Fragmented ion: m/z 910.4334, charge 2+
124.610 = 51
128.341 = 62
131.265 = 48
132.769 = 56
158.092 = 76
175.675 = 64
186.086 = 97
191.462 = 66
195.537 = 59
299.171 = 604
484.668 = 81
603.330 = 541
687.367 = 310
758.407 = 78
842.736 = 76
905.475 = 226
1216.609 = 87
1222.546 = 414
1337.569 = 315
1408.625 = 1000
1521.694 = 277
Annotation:
  687.37 y7+
  758.41 y8+ +A
  905.48 y9+ +F
  1222.55 y12+ +SDD
  1337.57 y13+ +D
  1408.63 y14+ +A
  1521.69 y15+ +I
  186.09 b2+ +NA
  299.17 b3+ +L
  158.09 a2+
Proposed peptide: NALIADSDDFAPIMGGGR - probable
Mods: none
Calculated mass: 1818.8570 Da
Intensity explained: 74%
Bonds covered: 8 of 17
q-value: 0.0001

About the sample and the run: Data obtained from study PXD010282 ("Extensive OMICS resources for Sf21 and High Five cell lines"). Species listed for the study: Spodoptera frugiperda and Trichoplusia ni. Recorded for this sample: strain: High Five; material: cells; extract: tryptic peptides, high pH reversed-phase prefractionated; method: MaxQuant Andromeda peak list, HCD FTMS. enzyme=trypsin. Peaks come from MaxQuant's processed lists, in which most multiply charged fragments are given as 1+.